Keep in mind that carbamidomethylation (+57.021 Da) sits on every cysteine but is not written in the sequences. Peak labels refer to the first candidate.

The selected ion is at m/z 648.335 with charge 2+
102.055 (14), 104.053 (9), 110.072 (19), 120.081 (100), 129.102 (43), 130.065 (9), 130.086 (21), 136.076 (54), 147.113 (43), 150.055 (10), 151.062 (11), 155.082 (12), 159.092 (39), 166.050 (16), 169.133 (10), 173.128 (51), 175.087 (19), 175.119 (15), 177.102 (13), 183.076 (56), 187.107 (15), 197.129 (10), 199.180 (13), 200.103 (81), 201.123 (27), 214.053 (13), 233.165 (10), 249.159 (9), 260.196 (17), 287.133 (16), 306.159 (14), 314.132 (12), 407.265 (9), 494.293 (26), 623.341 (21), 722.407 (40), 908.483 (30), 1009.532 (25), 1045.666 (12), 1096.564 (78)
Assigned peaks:
102.055	imm. E
120.081	imm. F
129.102	y1-H2O
130.086	y1-NH3
147.113	y1
159.092	imm. W
183.076	b2-NH3
200.103	b2
260.196	y2
287.133	b3
407.265	y3
494.293	y4
623.341	y5
722.407	y6
908.483	y7
1009.532	y8
1096.564	y9
Leading candidate: AQSTWVESFLK, probability 99%
Molecular formula: C60H90N14O18
Share of listed intensity explained: 63%
Bonds covered: 9 of 10
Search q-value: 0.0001
Source protein: E3 UFM1-protein ligase 1 (ufl1, Q6PGY6)
Measured neutral mass: 1294.655 Da
Residues whose order the peaks leave open: A1-Q2

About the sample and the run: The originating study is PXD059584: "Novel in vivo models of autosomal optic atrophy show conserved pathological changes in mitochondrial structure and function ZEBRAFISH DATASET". The biological source of the sample is Danio rerio. The sample: material: larval heads. Digestion enzyme: trypsin. These spectra were measured on Q Exactive. Note that fragments of known charge are reported as if singly charged.